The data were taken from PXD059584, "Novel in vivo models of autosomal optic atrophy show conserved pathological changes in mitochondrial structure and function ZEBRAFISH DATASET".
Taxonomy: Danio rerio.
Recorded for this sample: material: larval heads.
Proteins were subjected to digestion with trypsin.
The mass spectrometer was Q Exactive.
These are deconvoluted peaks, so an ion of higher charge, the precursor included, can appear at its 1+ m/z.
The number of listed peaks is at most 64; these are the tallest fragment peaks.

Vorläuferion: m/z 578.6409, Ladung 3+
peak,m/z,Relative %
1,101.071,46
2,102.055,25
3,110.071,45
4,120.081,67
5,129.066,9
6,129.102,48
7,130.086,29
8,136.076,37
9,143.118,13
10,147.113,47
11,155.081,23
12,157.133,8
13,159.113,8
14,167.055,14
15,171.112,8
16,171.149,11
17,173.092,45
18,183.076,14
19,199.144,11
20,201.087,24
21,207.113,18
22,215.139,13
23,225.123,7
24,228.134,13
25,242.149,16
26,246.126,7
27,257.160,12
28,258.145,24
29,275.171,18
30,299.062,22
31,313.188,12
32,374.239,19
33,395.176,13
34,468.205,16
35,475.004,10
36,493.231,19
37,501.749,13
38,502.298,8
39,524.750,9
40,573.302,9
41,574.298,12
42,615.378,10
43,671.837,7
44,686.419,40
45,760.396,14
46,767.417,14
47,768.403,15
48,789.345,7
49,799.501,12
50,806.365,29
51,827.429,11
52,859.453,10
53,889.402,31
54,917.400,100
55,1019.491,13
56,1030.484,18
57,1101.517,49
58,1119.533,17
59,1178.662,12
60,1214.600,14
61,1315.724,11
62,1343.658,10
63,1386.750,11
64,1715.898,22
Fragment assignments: y1 at 147.113; y2 at 275.171; y3 at 374.239; y4 at 502.298; y5 at 615.378; y6 at 686.419; y7 at 799.501; y10 at 1178.662; y11 at 1315.724; y12 at 1386.750; y13(2+) at 767.417; b2 at 201.087; b8(2+) at 468.205; b9(2+) at 524.750; b10 at 1119.533; y1-18 at 129.102; y1-17 at 130.086; y2-18 at 257.160; y2-17 at 258.145; b2-18 at 183.076; b7-18 at 789.345; b7-18(2+) at 395.176; b8-18 at 917.400; b9-18 at 1030.484; b10-18 at 1101.517; b11-18 at 1214.600; b12-17 at 1343.658; b12-18(2+) at 671.837; a1 at 102.055; a2 at 173.092; internal QV at 228.134; internal QL at 242.149; internal QLA at 313.188; internal FAHH at 493.231; immonium Q at 101.071; immonium H at 110.071; immonium F at 120.081
Best match: EAFAHHNQLALQVQK - 0.99
Formula: C77H120N24O22
Precursor error: -0.0 ppm
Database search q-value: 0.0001
From protein: Nuclear migration protein nudC (nudc, Q7ZVD2)
Protein's organism: Danio rerio
Measured neutral mass: 1732.901 Da